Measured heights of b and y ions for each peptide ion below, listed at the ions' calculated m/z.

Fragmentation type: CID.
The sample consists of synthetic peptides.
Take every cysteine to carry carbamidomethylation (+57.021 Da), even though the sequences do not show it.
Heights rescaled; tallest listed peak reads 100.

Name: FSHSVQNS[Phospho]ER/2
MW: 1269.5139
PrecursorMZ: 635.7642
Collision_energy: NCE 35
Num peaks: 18
235.11 1 b2
304.16 15 y2
372.17 13 b3
459.20 8 b4
471.16 6 y3
518.71 100 y8^2
548.71 1 b9^2
558.27 23 b5
562.23 8 y9^2
585.20 9 y4
686.33 10 b6
713.26 2 y5
800.37 4 b7
812.33 13 y6
899.36 27 y7
967.37 3 b8
1036.42 1 y8
1096.41 2 b9

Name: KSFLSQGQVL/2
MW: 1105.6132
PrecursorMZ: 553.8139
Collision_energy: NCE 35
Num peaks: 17
216.13 2 b2
231.17 14 y2
363.20 3 b3
416.25 5 y4
438.73 11 b8^2
476.29 34 b4
488.27 100 b9^2
544.31 60 y5
563.32 9 b5
631.34 22 y6
691.38 11 b6
744.43 4 y7
748.40 4 b7
876.46 37 b8
891.49 5 y8
975.53 17 b9
978.53 9 y9

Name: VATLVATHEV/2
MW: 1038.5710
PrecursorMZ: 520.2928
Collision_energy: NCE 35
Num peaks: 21
171.11 11 b2
247.13 5 y2
272.16 11 b3
328.17 4 y6^2
384.19 23 y3
385.24 32 b4
397.23 4 b8^2
435.24 27 y8^2
461.75 30 b9^2
470.76 36 y9^2
484.31 50 b5
485.24 46 y4
555.35 30 b6
556.27 100 y5
655.34 75 y6
656.40 29 b7
768.43 18 y7
793.46 27 b8
869.47 41 y8
922.50 21 b9
940.51 5 y9

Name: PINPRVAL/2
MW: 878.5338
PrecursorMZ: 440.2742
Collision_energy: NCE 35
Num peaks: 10
211.14 25 b2
325.19 25 b3
339.21 3 b6^2
374.73 16 b7^2
422.24 2 b4
555.36 37 y5
669.40 100 y6
677.41 2 b6
748.45 3 b7
782.49 6 y7

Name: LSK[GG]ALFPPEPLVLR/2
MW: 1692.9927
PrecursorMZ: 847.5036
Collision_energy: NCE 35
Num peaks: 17
288.20 1 y2
443.26 3 b3
514.30 6 b4
597.41 6 y5
627.38 13 b5
747.45 6 y12^2
774.45 69 b6
790.96 5 y13^2
823.50 5 y7
871.50 2 b7
920.56 100 y8
1067.62 22 y9
1097.60 4 b9
1180.71 8 y10
1251.75 5 y11
1406.80 2 b12
1519.89 2 b13

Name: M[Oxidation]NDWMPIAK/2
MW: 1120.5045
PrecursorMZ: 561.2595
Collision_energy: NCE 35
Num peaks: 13
218.15 10 y2
262.09 16 b2
331.23 3 y3
377.11 28 b3
428.29 100 y4
430.72 9 y7^2
487.74 2 y8^2
694.23 35 b5
745.41 43 y6
860.43 34 y7
904.37 7 b7
974.48 8 y8
975.41 14 b8

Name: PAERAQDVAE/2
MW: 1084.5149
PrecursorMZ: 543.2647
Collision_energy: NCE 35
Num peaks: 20
169.10 2 b2
219.10 26 y2
298.14 4 b3
318.17 4 y3
327.17 7 b6^2
384.69 64 b7^2
433.19 5 y4
434.22 80 b8^2
454.24 6 b4
469.74 100 b9^2
525.28 13 b5
561.25 2 y5
632.29 1 y6
653.34 24 b6
768.36 27 b7
788.39 4 y7
867.43 69 b8
917.43 7 y8
938.47 32 b9
988.47 3 y9

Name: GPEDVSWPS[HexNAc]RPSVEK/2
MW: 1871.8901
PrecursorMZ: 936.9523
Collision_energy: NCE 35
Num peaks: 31
276.16 2 y2
284.12 1 b3
375.22 1 y3
399.15 12 b4
462.26 1 y4
498.22 12 b5
503.26 1 y7^2
551.79 1 y8^2
559.31 25 y5
585.25 12 b6
688.35 7 y10^2
706.33 1 b11^2
715.41 10 y6
737.88 33 y11^2
749.84 3 b12^2
771.33 38 b7
795.39 22 y12^2
859.92 2 y13^2
863.90 4 b14^2
868.38 2 b8
908.44 3 y14^2
1005.52 2 y7
1102.57 100 y8
1288.65 25 y9
1314.60 9 b10
1375.69 34 y10
1474.75 3 y11
1498.68 1 b12
1589.78 2 y12
1597.75 5 b13
1726.79 2 b14

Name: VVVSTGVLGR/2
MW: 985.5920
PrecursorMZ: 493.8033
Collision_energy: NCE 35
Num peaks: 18
175.12 5 y1
199.14 43 b2
232.14 15 y2
298.21 18 b3
345.22 14 y3
385.24 12 b4
394.73 14 y8^2
444.29 10 y4
486.29 3 b5
501.31 37 y5
543.31 4 b6
602.36 16 y6
642.38 7 b7
689.39 48 y7
755.47 8 b8
788.46 100 y8
812.49 6 b9
887.53 1 y9

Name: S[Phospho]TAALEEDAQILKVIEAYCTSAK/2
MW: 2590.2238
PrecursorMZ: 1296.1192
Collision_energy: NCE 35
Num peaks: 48
406.23 12 y4
411.13 2 b4
524.21 4 b5
566.26 54 y5
635.33 2 y11^2
653.25 3 b6
691.87 2 y12^2
729.32 63 y6
748.41 2 y13^2
775.38 2 b14^2
782.30 8 b7
800.36 92 y7
812.44 6 y14^2
831.92 6 b15^2
847.96 18 y15^2
896.44 8 b16^2
897.32 7 b8
905.47 11 y16^2
929.40 91 y8
931.96 7 b17^2
968.36 6 b9
970.00 35 y17^2
1013.49 8 b18^2
1034.52 39 y18^2
1042.49 90 y9
1091.06 65 y19^2
1093.51 18 b19^2
1096.42 5 b10
1126.58 87 y20^2
1141.56 100 y10
1144.03 14 b20^2
1162.10 37 y21^2
1187.55 11 b21^2
1209.50 12 b11
1212.62 97 y22^2
1223.07 3 b22^2
1269.65 57 y11
1382.73 64 y12
1450.68 6 b13
1495.82 31 y13
1549.75 10 b14
1623.88 22 y14
1662.83 18 b15
1694.91 88 y15
1791.88 18 b16
1809.94 14 y16
1862.91 6 b17
1938.98 14 y17

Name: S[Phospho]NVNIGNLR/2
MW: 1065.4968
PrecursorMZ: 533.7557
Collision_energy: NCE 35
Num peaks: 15
175.12 5 y1
282.05 5 b2
288.20 11 y2
381.12 28 b3
393.24 5 y7^2
402.25 13 y3
459.27 100 y4
495.16 12 b4
572.35 27 y5
608.24 50 b5
665.27 1 b6
686.39 52 y6
779.31 4 b7
785.46 7 y7
892.39 4 b8

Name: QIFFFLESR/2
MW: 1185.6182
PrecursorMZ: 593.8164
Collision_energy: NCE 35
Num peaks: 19
175.12 5 y1
242.15 12 b2
262.15 25 y2
326.18 4 y5^2
389.22 7 b3
391.19 52 y3
399.71 4 y6^2
473.25 25 y7^2
504.28 74 y4
529.79 12 y8^2
536.29 15 b4
651.35 100 y5
683.36 4 b5
796.44 6 b6
798.41 31 y6
925.48 10 b7
945.48 61 y7
1012.51 7 b8
1058.57 6 y8

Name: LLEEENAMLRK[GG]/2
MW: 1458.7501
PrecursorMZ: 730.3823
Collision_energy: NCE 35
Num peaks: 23
227.18 13 b2
261.16 33 y1
356.22 14 b3
417.26 96 y2
423.73 3 y6^2
485.26 15 b4
488.26 3 y7^2
530.34 75 y3
552.78 5 y8^2
600.31 8 b10^2
614.30 16 b5
617.30 71 y9^2
661.38 100 y4
673.84 64 y10^2
732.42 1 y5
799.38 21 b7
846.46 80 y6
930.42 19 b8
975.50 45 y7
1043.51 21 b9
1104.55 54 y8
1199.61 69 b10
1233.59 36 y9